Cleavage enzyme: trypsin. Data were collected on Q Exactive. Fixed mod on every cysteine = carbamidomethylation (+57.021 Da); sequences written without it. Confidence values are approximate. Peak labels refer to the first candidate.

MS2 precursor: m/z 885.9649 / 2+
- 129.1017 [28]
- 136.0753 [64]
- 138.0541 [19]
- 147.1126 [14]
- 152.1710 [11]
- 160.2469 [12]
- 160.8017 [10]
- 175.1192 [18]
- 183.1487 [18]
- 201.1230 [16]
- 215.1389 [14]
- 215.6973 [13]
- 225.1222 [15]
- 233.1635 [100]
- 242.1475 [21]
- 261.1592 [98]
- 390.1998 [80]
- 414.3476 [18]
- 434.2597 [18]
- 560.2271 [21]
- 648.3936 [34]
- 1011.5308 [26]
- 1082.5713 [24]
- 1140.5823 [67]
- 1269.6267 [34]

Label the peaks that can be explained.
147.1126 -> y1 +K, 434.2597 -> y4 +SSI, 648.3936 -> y6 +TL, 1011.5308 -> y9 +AYE, 1140.5823 -> y10 +E, 261.1592 -> b2 +FI, 390.1998 -> b3 +E, 129.1017 -> y1-H2O, 233.1635 -> a2, 201.1230 -> LS internal, 215.1389 -> TL internal, 242.1475 -> IQ internal, 136.0753 -> immonium Y

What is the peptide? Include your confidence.
FIEIQEAYETLSSIK
Estimated confidence: near certain, 99%

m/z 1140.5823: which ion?
Peak m/z 1140.5823 -> y10: the last 10 residues (EAYETLSSIK), charge 1+.